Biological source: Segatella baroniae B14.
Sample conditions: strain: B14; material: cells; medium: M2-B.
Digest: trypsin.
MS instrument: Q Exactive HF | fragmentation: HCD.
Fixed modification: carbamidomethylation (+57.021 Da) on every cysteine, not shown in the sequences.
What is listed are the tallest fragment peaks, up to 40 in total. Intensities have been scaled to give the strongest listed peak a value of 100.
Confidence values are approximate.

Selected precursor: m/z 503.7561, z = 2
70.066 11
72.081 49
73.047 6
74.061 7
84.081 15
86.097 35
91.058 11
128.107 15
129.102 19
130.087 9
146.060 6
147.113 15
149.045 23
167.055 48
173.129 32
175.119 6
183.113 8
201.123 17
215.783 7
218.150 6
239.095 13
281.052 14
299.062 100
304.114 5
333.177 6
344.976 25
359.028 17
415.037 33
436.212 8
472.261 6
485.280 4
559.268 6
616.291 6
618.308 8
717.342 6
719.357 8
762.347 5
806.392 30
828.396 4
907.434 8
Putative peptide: VTSTDLQDK (confidence 99%)
Molecular formula: C41H71N11O18; Monoisotopic mass: 1005.4979 Da; Error: -0.2 ppm; Share of listed intensity explained: 40%; Cleavages seen: 5 of 8; Source protein: TonB-dependent receptor (PBR_1565, D8DU05); Residues the ladder does not order: D5-D8
Peaks accounted for: 72.081 imm(V) | 74.061 imm(T) | 84.081 imm(K-NH3) | 86.097 imm(L/I) | 129.102 y(1)-H2O | 130.087 y(1)-NH3 | 147.113 y(1) | 173.129 a(2) | 183.113 b(2)-H2O | 201.123 b(2) | 304.114 internal-STD | 618.308 y(5) | 719.357 y(6) | 806.392 y(7) | 907.434 y(8)